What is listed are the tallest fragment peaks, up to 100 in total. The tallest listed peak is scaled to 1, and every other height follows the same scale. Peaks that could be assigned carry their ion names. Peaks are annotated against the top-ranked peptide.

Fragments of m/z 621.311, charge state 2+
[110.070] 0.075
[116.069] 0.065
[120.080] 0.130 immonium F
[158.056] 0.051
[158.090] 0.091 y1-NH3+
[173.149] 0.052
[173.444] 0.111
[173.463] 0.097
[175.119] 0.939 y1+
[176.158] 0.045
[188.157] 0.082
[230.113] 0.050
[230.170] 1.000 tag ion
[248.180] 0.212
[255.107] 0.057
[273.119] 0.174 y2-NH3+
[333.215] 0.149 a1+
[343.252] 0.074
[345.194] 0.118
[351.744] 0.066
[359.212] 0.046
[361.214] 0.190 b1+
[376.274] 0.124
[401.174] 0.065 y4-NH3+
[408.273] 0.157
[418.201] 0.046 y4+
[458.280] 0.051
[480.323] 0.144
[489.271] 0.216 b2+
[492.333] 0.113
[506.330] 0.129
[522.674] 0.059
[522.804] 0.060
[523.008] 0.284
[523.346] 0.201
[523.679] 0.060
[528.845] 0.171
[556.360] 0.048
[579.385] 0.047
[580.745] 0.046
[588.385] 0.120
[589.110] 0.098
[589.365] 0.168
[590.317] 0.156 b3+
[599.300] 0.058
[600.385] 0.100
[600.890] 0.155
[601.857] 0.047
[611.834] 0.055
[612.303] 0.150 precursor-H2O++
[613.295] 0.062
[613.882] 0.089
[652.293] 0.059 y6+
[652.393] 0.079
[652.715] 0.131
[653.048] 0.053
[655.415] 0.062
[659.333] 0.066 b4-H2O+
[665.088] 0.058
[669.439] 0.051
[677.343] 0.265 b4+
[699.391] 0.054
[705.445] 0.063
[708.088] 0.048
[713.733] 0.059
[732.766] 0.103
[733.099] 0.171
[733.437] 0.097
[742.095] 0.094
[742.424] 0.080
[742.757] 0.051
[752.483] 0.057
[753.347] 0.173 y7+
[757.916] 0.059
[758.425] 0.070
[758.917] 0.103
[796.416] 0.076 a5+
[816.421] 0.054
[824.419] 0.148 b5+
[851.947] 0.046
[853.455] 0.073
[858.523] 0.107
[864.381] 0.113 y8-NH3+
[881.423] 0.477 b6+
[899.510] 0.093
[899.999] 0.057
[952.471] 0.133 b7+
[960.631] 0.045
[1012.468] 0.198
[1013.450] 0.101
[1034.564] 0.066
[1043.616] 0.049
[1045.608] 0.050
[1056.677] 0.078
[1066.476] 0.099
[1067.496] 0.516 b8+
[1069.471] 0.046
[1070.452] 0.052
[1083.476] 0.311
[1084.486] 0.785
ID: (tmt)-MQTSFGADR, probability 0.99
Formula: C49[13C]4H85N14[15N]O17S | Share of listed intensity explained: 41% | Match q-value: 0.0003 | Neutral mass: 1240.607 Da | Residues whose order the peaks leave open: none

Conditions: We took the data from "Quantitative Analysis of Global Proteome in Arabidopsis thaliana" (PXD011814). Sample origin: Arabidopsis thaliana. Sample conditions: material: seedling. Enzyme used for proteolysis: trypsin. Setup: Q Exactive, HCD.